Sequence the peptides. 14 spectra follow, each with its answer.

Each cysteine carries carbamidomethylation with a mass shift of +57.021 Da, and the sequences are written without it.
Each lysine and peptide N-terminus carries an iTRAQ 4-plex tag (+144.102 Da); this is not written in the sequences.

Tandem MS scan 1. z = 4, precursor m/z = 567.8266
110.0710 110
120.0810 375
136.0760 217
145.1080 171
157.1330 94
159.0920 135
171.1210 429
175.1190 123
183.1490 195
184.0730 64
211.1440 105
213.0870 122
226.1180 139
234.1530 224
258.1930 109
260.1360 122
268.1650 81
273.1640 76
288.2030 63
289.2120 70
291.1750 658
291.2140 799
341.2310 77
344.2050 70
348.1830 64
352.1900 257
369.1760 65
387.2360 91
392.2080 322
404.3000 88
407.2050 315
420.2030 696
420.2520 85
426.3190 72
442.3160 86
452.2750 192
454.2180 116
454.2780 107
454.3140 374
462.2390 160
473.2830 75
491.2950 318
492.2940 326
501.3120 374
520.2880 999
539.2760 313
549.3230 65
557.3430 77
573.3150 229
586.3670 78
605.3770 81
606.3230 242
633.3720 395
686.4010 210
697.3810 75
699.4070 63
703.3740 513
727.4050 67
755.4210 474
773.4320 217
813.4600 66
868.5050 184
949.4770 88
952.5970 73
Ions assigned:
- 175.1190: y1
- 473.2830: y4
- 586.3670: y5
- 952.5970: y9
- 258.1930: b1
- 442.3160: b3
- 813.4600: b6
- 145.1080: intact tag
What it could be:
  LALQQDLTSMAPGLVIQAVR, 0.90
PTMs: only the fixed ones
Explained intensity: 6%
Protein match: Erlin-2 (Erlin2, Q8BFZ9)
Position in protein: 150-169
Measured neutral mass: 2267.277 Da
Order taken from the database: A2-L3, Q4-D6, L7-A11, P12-V15, Q17-V19

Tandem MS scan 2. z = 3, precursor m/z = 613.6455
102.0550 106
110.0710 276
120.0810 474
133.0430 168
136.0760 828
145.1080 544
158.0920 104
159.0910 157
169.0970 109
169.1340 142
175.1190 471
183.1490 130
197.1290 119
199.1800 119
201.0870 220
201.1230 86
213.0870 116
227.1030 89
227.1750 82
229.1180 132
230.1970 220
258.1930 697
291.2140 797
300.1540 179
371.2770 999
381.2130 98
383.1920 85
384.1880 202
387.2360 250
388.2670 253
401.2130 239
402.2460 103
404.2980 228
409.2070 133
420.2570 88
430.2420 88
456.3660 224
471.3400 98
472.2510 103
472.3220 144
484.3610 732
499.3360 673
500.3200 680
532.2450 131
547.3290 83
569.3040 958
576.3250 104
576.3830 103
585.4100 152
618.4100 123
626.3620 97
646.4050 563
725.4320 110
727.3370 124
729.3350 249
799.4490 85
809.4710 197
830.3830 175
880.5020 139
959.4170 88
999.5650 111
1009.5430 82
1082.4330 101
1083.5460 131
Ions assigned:
- 175.1190: y1
- 401.2130: y3
- 472.2510: y4
- 569.3040: y5
- 729.3350: y6
- 830.3830: y7
- 959.4170: y8
- 258.1930: b1
- 371.2770: b2
- 499.3360: b3
- 646.4050: b4
- 809.4710: b5
- 880.5020: b6
- 1009.5430: b7
- 158.0920: y1-NH3
- 384.1880: y3-NH3
- 230.1970: a1
- 471.3400: a3
- 618.4100: a4
- 169.0970: internal-PA
- 201.0870: internal-AE
- 227.1030: internal-PE
- 102.0550: immonium E
- 120.0810: immonium F
- 133.0430: immonium C(cam)
- 136.0760: immonium Y
- 145.1080: intact tag
What it could be:
  LLQFYAETCPAPER, 0.99
PTMs: only the fixed ones
Explained intensity: 57%
Protein match: Unconventional myosin-Ic (Myo1c, Q9WTI7)
Position in protein: 153-166
Measured neutral mass: 1837.915 Da
Order taken from the database: P12-E13

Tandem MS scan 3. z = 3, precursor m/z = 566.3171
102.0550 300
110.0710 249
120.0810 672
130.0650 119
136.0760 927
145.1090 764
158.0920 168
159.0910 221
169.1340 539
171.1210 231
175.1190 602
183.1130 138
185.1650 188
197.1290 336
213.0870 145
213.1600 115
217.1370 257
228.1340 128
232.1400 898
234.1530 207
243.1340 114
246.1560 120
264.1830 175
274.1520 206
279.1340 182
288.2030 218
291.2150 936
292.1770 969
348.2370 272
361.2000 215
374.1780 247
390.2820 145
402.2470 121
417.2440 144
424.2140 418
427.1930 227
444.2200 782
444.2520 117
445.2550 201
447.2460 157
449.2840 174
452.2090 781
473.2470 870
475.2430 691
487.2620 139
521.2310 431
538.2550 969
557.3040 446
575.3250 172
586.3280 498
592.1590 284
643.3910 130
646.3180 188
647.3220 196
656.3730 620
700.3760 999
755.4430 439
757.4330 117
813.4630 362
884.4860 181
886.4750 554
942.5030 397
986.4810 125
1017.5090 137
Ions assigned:
- 175.1190: y1
- 232.1400: y2
- 444.2200: y4
- 557.3040: y5
- 656.3730: y6
- 755.4430: y7
- 884.4860: y8
- 374.1780: b2
- 473.2470: b3
- 586.3280: b4
- 700.3760: b5
- 813.4630: b6
- 942.5030: b7
- 158.0920: y1-NH3
- 427.1930: y4-NH3
- 445.2550: a3
- 102.0550: immonium E
- 145.1090: intact tag
What it could be:
  DNVINLEVVLPDGR, 0.99
PTMs: only the fixed ones
Explained intensity: 39%
Protein match: Probable D-lactate dehydrogenase, mitochondrial (Ldhd, Q7TNG8)
Position in protein: 185-198
Measured neutral mass: 1695.929 Da
Order taken from the database: D1-N2, P11-D12

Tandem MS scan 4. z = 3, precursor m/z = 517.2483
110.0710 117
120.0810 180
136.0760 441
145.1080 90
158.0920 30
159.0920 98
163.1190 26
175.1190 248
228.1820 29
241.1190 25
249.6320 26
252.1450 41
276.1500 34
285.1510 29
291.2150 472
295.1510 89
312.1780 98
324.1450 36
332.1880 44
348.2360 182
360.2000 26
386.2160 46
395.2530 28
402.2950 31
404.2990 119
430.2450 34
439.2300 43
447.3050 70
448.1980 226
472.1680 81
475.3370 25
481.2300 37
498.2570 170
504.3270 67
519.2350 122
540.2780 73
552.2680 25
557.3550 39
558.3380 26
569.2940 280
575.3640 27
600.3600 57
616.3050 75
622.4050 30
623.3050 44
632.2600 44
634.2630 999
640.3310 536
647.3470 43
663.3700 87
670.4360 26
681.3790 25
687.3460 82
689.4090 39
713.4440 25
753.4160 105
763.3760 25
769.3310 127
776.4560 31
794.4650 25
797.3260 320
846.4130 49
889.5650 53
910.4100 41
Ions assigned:
- 175.1190: y1
- 312.1780: y2
- 498.2570: y3
- 249.6320: y3²⁺
- 569.2940: y4
- 285.1510: y4²⁺
- 640.3310: y5
- 753.4160: y6
- 276.1500: b1
- 448.1980: b3
- 519.2350: b4
- 634.2630: b5
- 797.3260: b6
- 910.4100: b7
- 158.0920: y1-NH3
- 295.1510: y2-NH3
- 481.2300: y3-NH3
- 241.1190: y3-NH3²⁺
- 552.2680: y4-NH3
- 623.3050: y5-NH3
- 769.3310: a6
- 324.1450: internal-WH
- 110.0710: immonium H
- 136.0760: immonium Y
- 159.0920: immonium W
- 145.1080: intact tag
What it could be:
  MGDADYLAAWHR, 0.99
PTMs: only the fixed ones
Explained intensity: 64%
Protein match: Protein deacetylase HDAC6 (Hdac6, Q9Z2V5)
Position in protein: 709-720
Measured neutral mass: 1548.723 Da
Order taken from the database: G2-D3

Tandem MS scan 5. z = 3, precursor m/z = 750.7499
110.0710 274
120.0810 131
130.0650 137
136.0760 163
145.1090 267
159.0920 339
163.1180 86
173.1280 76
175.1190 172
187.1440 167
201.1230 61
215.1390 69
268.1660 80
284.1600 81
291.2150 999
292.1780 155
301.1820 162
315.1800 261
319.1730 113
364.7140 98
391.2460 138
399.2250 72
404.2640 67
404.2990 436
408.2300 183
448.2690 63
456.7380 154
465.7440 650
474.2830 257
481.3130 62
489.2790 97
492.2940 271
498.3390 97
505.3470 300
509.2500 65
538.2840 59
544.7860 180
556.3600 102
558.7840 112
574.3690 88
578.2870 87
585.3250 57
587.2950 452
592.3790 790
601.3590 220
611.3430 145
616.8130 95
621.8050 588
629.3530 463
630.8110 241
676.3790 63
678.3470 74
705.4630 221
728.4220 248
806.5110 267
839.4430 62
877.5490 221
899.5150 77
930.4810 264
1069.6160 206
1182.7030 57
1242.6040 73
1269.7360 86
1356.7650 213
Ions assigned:
- 291.2150: y1
- 404.2990: y2
- 505.3470: y3
- 592.3790: y4
- 705.4630: y5
- 806.5110: y6
- 877.5490: y7
- 292.1780: b1
- 391.2460: b2
- 492.2940: b3
- 629.3530: b4
- 315.1800: b4²⁺
- 728.4220: b5
- 364.7140: b5²⁺
- 408.2300: b6²⁺
- 930.4810: b7
- 465.7440: b7²⁺
- 558.7840: b8²⁺
- 587.2950: b9²⁺
- 630.8110: b10²⁺
- 574.3690: y4-H2O
- 474.2830: b3-H2O
- 611.3430: b4-H2O
- 399.2250: b6-H2O²⁺
- 456.7380: b7-H2O²⁺
- 578.2870: b9-H2O²⁺
- 1242.6040: b10-H2O
- 621.8050: b10-H2O²⁺
- 678.3470: b11-H2O²⁺
- 601.3590: a4
- 173.1280: internal-VT-CO
- 187.1440: internal-TI-CO
- 201.1230: internal-VT
- 215.1390: internal-TI
- 110.0710: immonium H
- 120.0810: immonium F
- 159.0920: immonium W
- 145.1090: intact tag
What it could be:
  FVTHVSDWGSLATISTIK, 0.99
PTMs: only the fixed ones
Explained intensity: 79%
Protein match: Protein CREG1 (Creg1, O88668)
Position in protein: 61-78
Measured neutral mass: 2249.228 Da
Order taken from the database: none

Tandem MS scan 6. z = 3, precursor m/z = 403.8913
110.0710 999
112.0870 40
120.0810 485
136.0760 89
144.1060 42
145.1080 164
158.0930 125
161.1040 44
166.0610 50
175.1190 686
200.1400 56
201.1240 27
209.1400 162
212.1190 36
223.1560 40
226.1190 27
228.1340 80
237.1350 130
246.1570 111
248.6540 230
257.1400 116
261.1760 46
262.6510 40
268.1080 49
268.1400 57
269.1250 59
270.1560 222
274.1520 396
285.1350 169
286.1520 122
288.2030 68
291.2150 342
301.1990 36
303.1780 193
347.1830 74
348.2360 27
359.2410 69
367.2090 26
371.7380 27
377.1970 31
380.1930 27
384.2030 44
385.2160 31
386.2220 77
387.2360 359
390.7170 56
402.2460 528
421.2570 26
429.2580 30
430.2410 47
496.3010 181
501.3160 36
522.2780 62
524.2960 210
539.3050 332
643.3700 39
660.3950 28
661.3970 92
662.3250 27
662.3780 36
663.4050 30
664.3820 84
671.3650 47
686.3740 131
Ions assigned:
- 175.1190: y1
- 303.1780: y2
- 402.2460: y3
- 539.3050: y4
- 270.1560: y4²⁺
- 686.3740: y5
- 274.1520: b1
- 387.2360: b2
- 524.2960: b3
- 262.6510: b3²⁺
- 671.3650: b4
- 158.0930: y1-NH3
- 286.1520: y2-NH3
- 385.2160: y3-NH3
- 522.2780: y4-NH3
- 246.1570: a1
- 359.2410: a2
- 496.3010: a3
- 643.3700: a4
- 200.1400: internal-VQ-CO
- 209.1400: internal-HV-CO
- 228.1340: internal-VQ
- 237.1350: internal-HV
- 257.1400: internal-HF-CO
- 285.1350: internal-HF
- 384.2030: internal-FHV
- 110.0710: immonium H
- 112.0870: immonium R-NH3
- 120.0810: immonium F
- 145.1080: intact tag
What it could be:
  EIHFHVQR, 0.99
PTMs: only the fixed ones
Explained intensity: 76%
Protein match: Lysocardiolipin acyltransferase 1 (Lclat1, Q3UN02)
Position in protein: 242-249
Measured neutral mass: 1208.652 Da
Order taken from the database: none

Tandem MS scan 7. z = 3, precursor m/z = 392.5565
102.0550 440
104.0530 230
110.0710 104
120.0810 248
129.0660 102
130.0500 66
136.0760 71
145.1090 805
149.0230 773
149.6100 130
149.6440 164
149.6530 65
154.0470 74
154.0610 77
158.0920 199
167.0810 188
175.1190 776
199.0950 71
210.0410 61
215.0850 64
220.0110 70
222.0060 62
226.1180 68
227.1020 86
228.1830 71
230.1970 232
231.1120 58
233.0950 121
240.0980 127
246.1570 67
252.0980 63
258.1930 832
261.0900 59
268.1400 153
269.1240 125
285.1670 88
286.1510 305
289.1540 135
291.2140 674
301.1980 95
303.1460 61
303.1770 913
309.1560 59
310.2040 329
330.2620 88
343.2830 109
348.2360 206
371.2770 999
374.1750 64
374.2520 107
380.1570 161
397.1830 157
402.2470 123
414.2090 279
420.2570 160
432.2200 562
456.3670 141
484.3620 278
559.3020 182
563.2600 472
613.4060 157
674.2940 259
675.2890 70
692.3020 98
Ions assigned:
- 175.1190: y1
- 303.1770: y2
- 432.2200: y3
- 563.2600: y4
- 692.3020: y5
- 258.1930: b1
- 371.2770: b2
- 484.3620: b3
- 613.4060: b4
- 158.0920: y1-NH3
- 285.1670: y2-H2O
- 286.1510: y2-NH3
- 414.2090: y3-H2O
- 674.2940: y5-H2O
- 230.1970: a1
- 343.2830: a2
- 456.3670: a3
- 233.0950: internal-EM-CO
- 261.0900: internal-EM
- 374.1750: internal-IEM
- 102.0550: immonium E
- 104.0530: immonium M
- 145.1090: intact tag
What it could be:
  LLIEMEQR, 0.99
PTMs: only the fixed ones
Explained intensity: 59%
Protein match: Creatine kinase B-type (Ckb, Q04447)
Position in protein: 359-366
Measured neutral mass: 1174.648 Da
Order taken from the database: none

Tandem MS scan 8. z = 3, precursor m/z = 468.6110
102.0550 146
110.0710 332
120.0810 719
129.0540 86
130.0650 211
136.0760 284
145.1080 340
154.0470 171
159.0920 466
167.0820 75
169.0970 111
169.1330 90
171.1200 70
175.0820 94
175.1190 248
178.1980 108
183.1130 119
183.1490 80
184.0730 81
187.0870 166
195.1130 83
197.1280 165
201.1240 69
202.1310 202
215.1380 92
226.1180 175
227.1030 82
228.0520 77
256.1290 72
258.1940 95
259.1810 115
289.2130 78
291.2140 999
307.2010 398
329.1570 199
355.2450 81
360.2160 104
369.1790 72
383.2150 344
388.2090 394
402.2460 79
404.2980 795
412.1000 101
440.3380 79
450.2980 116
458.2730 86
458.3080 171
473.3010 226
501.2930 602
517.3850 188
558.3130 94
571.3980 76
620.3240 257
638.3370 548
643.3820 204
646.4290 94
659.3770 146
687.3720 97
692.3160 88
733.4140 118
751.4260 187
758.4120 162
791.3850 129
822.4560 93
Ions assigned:
- 291.2140: y1
- 404.2980: y2
- 517.3850: y3
- 646.4290: y4
- 202.1310: b1
- 388.2090: b2
- 501.2930: b3
- 687.3720: b4
- 758.4120: b5
- 360.2160: a2
- 473.3010: a3
- 659.3770: a4
- 102.0550: immonium E
- 159.0920: immonium W
- 145.1080: intact tag
What it could be:
  GWLWAEILK, 0.90
PTMs: only the fixed ones
Explained intensity: 39%
Protein match: THO complex subunit 6 homolog (Thoc6, Q5U4D9)
Position in protein: 99-107
Measured neutral mass: 1402.811 Da
Order taken from the database: none

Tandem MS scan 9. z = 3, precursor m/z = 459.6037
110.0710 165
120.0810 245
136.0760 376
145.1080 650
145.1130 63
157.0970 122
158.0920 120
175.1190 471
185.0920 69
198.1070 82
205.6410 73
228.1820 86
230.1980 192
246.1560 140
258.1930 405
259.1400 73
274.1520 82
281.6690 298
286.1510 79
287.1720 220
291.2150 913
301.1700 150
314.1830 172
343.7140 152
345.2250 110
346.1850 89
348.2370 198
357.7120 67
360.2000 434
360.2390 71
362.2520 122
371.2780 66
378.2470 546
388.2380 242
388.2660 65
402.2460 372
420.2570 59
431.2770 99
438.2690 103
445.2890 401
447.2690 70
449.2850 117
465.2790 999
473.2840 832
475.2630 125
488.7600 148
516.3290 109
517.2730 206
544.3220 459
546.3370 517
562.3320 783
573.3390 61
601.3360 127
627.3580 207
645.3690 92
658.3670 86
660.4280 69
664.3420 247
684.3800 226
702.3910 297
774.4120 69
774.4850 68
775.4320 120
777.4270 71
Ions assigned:
- 291.2150: y1
- 378.2470: y2
- 465.2790: y3
- 562.3320: y4
- 281.6690: y4²⁺
- 246.1560: b1
- 360.2000: b2
- 473.2840: b3
- 544.3220: b4
- 645.3690: b5
- 702.3910: b6
- 360.2390: y2-H2O
- 447.2690: y3-H2O
- 627.3580: b5-H2O
- 684.3800: b6-H2O
- 445.2890: a3
- 516.3290: a4
- 157.0970: internal-PS-CO
- 185.0920: internal-PS
- 145.1080: intact tag
What it could be:
  TNLATGLPSSK, 0.99
PTMs: only the fixed ones
Explained intensity: 53%
Protein match: Transmembrane protein 230 (Tmem230, Q8CIB6)
Position in protein: 6-16
Measured neutral mass: 1375.789 Da
Order taken from the database: none

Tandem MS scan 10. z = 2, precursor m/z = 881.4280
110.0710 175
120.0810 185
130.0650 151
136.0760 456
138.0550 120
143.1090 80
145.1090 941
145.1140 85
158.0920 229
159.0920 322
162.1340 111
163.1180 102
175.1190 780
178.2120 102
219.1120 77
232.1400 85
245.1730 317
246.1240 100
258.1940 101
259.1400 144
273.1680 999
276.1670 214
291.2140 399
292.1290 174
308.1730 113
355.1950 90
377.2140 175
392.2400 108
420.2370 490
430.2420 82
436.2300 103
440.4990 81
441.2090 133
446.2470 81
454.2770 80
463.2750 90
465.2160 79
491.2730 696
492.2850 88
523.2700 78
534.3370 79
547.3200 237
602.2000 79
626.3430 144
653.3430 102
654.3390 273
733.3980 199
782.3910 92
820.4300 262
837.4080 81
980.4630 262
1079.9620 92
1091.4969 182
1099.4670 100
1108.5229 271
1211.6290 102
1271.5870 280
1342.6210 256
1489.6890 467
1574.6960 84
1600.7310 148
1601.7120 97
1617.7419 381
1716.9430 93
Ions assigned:
- 175.1190: y1
- 276.1670: y2
- 377.2140: y3
- 547.3200: y5
- 733.3980: y6
- 820.4300: y7
- 980.4630: y8
- 1108.5229: y9
- 1271.5870: y10
- 1342.6210: y11
- 1489.6890: y12
- 273.1680: b1
- 420.2370: b2
- 491.2730: b3
- 654.3390: b4
- 782.3910: b5
- 158.0920: y1-NH3
- 259.1400: y2-NH3
- 1091.4969: y9-NH3
- 245.1730: a1
- 392.2400: a2
- 463.2750: a3
- 626.3430: a4
- 219.1120: internal-FA
- 292.1290: internal-YQ
- 120.0810: immonium F
- 136.0760: immonium Y
- 159.0920: immonium W
- 145.1090: intact tag
What it could be:
  QFAYQCSWGLTTR, 0.99
PTMs: only the fixed ones
Explained intensity: 70%
Protein match: Bifunctional glutamate/proline--tRNA ligase (Eprs1, Q8CGC7)
Position in protein: 1266-1278
Measured neutral mass: 1760.841 Da
Order taken from the database: G9-L10

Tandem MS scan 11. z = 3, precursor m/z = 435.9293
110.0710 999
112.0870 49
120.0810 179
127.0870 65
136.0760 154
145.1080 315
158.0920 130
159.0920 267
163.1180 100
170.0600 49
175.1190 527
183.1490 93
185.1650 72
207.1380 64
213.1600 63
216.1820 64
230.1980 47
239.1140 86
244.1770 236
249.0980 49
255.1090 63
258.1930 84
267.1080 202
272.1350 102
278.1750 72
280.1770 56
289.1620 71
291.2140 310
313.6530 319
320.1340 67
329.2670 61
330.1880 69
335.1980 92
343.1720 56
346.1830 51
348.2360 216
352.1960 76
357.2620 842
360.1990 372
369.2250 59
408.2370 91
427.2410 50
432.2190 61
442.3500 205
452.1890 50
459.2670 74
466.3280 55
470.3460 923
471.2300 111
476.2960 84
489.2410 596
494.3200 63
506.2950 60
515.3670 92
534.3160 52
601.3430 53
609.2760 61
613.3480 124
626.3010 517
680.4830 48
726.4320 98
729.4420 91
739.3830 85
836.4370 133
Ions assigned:
- 175.1190: y1
- 289.1620: y2
- 360.1990: y3
- 489.2410: y4
- 626.3010: y5
- 313.6530: y5²⁺
- 739.3830: y6
- 836.4370: y7
- 244.1770: b1
- 357.2620: b2
- 470.3460: b3
- 680.4830: b5
- 158.0920: y1-NH3
- 272.1350: y2-NH3
- 343.1720: y3-NH3
- 471.2300: y4-H2O
- 609.2760: y5-NH3
- 216.1820: a1
- 329.2670: a2
- 442.3500: a3
- 239.1140: internal-HE-CO
- 249.0980: internal-HE-H2O
- 267.1080: internal-HE
- 452.1890: internal-HEAN
- 110.0710: immonium H
- 112.0870: immonium R-NH3
- 145.1080: intact tag
What it could be:
  VLIPIHEANR, 0.99
PTMs: only the fixed ones
Explained intensity: 68%
Protein match: Dedicator of cytokinesis protein 7 (Dock7, Q8R1A4)
Position in protein: 1790-1799
Measured neutral mass: 1304.766 Da
Order taken from the database: none

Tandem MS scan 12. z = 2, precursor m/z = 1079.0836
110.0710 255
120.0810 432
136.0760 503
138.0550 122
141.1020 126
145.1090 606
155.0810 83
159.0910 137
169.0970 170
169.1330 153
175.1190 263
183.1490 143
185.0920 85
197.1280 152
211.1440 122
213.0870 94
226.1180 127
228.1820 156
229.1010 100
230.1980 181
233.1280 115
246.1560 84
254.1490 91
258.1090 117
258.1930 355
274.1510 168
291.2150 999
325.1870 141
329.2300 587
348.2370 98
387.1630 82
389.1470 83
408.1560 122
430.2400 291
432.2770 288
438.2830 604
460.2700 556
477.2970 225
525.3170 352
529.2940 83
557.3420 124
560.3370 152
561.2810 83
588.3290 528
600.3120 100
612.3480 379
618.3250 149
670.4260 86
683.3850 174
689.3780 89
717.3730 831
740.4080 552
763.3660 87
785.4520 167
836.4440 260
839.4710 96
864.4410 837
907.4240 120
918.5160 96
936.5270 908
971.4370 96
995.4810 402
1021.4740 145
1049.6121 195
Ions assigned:
- 291.2150: y1
- 438.2830: y2
- 525.3170: y3
- 612.3480: y4
- 683.3850: y5
- 740.4080: y6
- 839.4710: y7
- 936.5270: y8
- 1049.6121: y9
- 258.1930: b1
- 329.2300: b2
- 460.2700: b3
- 588.3290: b4
- 717.3730: b5
- 864.4410: b6
- 995.4810: b7
- 918.5160: y8-H2O
- 230.1980: a1
- 432.2770: a3
- 560.3370: a4
- 689.3780: a5
- 836.4440: a6
- 169.1330: internal-PV-CO
- 183.1490: internal-LP-CO
- 197.1280: internal-PV
- 211.1440: internal-LP
- 254.1490: internal-PVG
- 258.1090: internal-QE
- 325.1870: internal-PVGA
- 389.1470: internal-MQE
- 408.1560: internal-EFM
- 120.0810: immonium F
- 145.1090: intact tag
What it could be:
  LAMQEFMILPVGASSFK, 0.99
PTMs: only the fixed ones
Explained intensity: 72%
Protein match: Beta-enolase (Eno3, P21550)
Position in protein: 163-179
Measured neutral mass: 2156.153 Da
Order taken from the database: none

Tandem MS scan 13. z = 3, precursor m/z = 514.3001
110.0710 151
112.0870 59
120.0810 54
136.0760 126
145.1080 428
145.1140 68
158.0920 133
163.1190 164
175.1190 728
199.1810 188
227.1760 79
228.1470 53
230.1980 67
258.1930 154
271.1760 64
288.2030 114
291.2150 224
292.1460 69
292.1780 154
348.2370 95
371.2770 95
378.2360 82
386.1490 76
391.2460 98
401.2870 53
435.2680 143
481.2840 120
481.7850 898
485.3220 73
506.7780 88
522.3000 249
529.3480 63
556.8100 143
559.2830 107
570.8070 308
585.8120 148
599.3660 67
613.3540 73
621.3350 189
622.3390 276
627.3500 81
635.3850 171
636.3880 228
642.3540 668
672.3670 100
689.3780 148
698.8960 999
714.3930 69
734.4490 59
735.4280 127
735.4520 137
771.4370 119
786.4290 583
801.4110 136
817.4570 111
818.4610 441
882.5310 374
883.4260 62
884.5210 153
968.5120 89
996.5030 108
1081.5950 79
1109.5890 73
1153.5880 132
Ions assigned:
- 175.1190: y1
- 288.2030: y2
- 401.2870: y3
- 529.3480: y4
- 689.3780: y5
- 786.4290: y6
- 585.8120: y9²⁺
- 642.3540: y10²⁺
- 258.1930: b1
- 371.2770: b2
- 485.3220: b3
- 599.3660: b4
- 378.2360: b5²⁺
- 506.7780: b7²⁺
- 570.8070: b8²⁺
- 627.3500: b9²⁺
- 158.0920: y1-NH3
- 271.1760: y2-NH3
- 1153.5880: y9-NH3
- 230.1980: a1
- 386.1490: internal-PCQ
- 112.0870: immonium R-NH3
- 145.1080: intact tag
What it could be:
  IINNRPCQILR, 0.99
PTMs: only the fixed ones
Explained intensity: 37%
Protein match: Phospholipid-transporting ATPase IK (Atp8b3, Q6UQ17)
Position in protein: 125-135
Measured neutral mass: 1539.878 Da
Order taken from the database: none

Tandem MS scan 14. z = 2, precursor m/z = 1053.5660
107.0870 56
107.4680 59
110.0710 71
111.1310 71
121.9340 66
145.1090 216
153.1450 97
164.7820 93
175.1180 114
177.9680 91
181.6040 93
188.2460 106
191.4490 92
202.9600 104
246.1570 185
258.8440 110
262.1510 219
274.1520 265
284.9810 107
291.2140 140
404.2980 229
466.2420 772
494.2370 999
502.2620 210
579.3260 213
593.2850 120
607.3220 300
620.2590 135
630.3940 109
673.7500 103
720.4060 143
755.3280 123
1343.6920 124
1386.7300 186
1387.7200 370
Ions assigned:
- 175.1180: y1
- 262.1510: y2
- 593.2850: y5
- 1386.7300: y13
- 274.1520: b1
- 494.2370: b3
- 607.3220: b4
- 720.4060: b5
- 246.1570: a1
- 466.2420: a3
- 579.3260: a4
- 145.1090: intact tag
What it could be:
  EGYIIPLQGPSLTTTESR, 0.90
PTMs: only the fixed ones
Explained intensity: 57%
Protein match: Lysosomal alpha-glucosidase (Gaa, P70699)
Position in protein: 821-838
Measured neutral mass: 2105.117 Da
Order taken from the database: G2-Y3, P6-T13, T14-E16

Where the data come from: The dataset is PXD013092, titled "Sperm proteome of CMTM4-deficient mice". Sample source (organism): Mus musculus. Sample details: material: sperm; itraq mix: Cmtm4 knockout and wild type. Protein cleavage by trypsin. For these measurements the instrument was Q Exactive.